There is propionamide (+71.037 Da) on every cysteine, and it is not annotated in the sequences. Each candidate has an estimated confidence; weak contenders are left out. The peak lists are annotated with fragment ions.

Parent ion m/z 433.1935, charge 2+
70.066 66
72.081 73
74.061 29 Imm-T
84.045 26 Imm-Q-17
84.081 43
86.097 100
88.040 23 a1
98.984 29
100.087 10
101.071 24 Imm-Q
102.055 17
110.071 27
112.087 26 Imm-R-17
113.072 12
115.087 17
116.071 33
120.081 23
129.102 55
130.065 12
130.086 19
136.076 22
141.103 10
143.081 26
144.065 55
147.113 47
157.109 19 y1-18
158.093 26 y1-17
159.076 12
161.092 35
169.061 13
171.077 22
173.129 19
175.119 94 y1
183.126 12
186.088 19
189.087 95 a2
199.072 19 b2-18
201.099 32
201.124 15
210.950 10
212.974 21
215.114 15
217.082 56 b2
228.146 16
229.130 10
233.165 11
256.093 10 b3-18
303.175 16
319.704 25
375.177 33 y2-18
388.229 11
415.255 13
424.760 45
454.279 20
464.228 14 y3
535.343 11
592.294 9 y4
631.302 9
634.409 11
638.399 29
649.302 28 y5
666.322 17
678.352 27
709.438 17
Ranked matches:
1. DTGQAW(diox)R (prob. 90%)
Chemical formula: C35H52N12O14 | Precursor error: -0.2 ppm | Explained intensity: 30% | Cleavages seen: 4 of 6 | Source protein: Solute carrier family 34 member 3 (SLC34A3, G3MXY5) | Species: Bos taurus | Neutral mass: 864.372 Da

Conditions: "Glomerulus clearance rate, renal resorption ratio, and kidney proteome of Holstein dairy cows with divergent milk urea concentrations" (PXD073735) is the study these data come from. Source organism: Bos taurus. The proteins were cleaved with trypsin. Note that the instrument was Q Exactive HF.